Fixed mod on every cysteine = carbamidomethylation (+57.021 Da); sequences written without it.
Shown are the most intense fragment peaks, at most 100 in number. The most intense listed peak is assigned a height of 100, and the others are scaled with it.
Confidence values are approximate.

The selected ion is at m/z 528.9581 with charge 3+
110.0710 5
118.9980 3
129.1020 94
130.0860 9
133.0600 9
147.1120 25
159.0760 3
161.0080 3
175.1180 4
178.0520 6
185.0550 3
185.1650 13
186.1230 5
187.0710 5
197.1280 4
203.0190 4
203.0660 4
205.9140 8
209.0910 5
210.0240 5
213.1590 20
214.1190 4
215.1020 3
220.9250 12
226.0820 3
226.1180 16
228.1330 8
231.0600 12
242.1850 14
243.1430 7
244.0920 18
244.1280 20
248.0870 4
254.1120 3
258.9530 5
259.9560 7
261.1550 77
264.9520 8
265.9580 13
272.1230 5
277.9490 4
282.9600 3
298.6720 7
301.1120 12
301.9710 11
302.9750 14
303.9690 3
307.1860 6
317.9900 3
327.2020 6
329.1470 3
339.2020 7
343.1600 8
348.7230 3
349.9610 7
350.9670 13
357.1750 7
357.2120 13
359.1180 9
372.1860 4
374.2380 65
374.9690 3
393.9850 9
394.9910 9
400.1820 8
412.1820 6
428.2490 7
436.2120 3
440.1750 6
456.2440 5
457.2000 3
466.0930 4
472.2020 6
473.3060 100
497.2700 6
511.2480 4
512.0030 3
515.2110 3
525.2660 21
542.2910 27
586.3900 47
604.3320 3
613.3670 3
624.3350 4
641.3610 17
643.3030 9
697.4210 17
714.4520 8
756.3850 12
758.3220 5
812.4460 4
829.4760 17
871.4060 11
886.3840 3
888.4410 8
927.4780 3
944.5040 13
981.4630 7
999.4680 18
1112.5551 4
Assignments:
147.1120 → y(1) +K
261.1550 → y(2) +N
374.2380 → y(3) +L
473.3060 → y(4) +V
586.3900 → y(5) +I
714.4520 → y(6) +Q
829.4760 → y(7) +D
944.5040 → y(8) +D
242.1850 → b(2) +LK
357.2120 → b(3) +D
428.2490 → b(4) +A
542.2910 → b(5) +N
641.3610 → b(6) +V
756.3850 → b(7) +D
871.4060 → b(8) +D
436.2120 → b(8)²⁺
999.4680 → b(9) +Q
1112.5551 → b(10) +I
129.1020 → y(1)-H2O
130.0860 → y(1)-NH3
243.1430 → y(2)-H2O
244.1280 → y(2)-NH3
697.4210 → y(6)-NH3
812.4460 → y(7)-NH3
927.4780 → y(8)-NH3
339.2020 → b(3)-H2O
525.2660 → b(5)-NH3
624.3350 → b(6)-NH3
981.4630 → b(9)-H2O
613.3670 → a(6)
159.0760 → internal-DA-CO
185.1650 → internal-IV-CO
186.1230 → internal-NV-CO
187.0710 → internal-DA
203.0660 → internal-DD-CO
213.1590 → internal-IV
214.1190 → internal-NV
215.1020 → internal-VD
228.1330 → internal-LN
231.0600 → internal-DD
244.0920 → internal-DQ
301.1120 → internal-DAN
327.2020 → internal-VLN
329.1470 → internal-NVD
357.1750 → internal-DQI
359.1180 → internal-DDQ
400.1820 → internal-DANV
456.2440 → internal-DQIV
472.2020 → internal-DDQI
First choice: LKDANVDDQIVLNK
Confidence: 99%
Lower-ranked matches: -
Mass error: +0.4 ppm
Order not shown by the fragments: L1-K2

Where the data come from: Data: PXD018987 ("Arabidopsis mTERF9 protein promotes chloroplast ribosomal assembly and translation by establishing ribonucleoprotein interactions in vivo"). Organism(s): Arabidopsis thaliana. The protease here was trypsin. The spectra were recorded on Q Exactive.